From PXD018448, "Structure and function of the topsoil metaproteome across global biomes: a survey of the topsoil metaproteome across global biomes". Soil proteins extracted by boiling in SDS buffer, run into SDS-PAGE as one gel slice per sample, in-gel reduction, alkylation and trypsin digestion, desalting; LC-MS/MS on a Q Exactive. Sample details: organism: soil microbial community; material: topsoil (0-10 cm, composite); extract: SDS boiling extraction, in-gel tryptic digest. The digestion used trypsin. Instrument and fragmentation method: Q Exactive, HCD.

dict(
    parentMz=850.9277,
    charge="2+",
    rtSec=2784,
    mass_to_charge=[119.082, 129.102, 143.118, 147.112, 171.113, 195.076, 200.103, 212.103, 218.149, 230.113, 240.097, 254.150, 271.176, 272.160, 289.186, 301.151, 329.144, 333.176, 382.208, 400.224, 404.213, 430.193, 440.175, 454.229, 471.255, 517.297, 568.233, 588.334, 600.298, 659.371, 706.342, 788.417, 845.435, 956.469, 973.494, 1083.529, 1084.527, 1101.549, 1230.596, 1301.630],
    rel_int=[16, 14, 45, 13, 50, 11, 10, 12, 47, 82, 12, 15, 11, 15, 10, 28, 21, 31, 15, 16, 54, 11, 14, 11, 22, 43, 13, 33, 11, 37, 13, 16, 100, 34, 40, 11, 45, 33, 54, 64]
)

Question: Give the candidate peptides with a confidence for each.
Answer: AVTQAEQQGEAALADAK [very high, 99%]

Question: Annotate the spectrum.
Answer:
m/z 147.112: y1
m/z 218.149: y2
m/z 333.176: y3
m/z 404.213: y4
m/z 517.297: y5
m/z 588.334: y6
m/z 659.371: y7
m/z 788.417: y8
m/z 845.435: y9
m/z 973.494: y10
m/z 1101.549: y11
m/z 1230.596: y12
m/z 1301.630: y13
m/z 171.113: b2
m/z 272.160: b3
m/z 471.255: b5
m/z 600.298: b6
m/z 129.102: y1-H2O
m/z 956.469: y10-NH3
m/z 1084.527: y11-NH3
m/z 706.342: y14-H2O 2+
m/z 254.150: b3-H2O
m/z 382.208: b4-H2O
m/z 454.229: b5-NH3
m/z 143.118: a2
m/z 200.103: internal-QA
m/z 212.103: internal-TQ-H2O
m/z 230.113: internal-TQ
m/z 301.151: internal-TQA
m/z 329.144: internal-QAE
m/z 430.193: internal-TQAE

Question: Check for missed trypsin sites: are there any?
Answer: None present.

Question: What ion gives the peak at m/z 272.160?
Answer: The peak at m/z 272.160 comes from b3, that is, the first 3 residues (AVT), charge 1+.

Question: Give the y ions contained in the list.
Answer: y1, y2, y3, y4, y5, y6, y7, y8, y9, y10, y11, y12 and y13.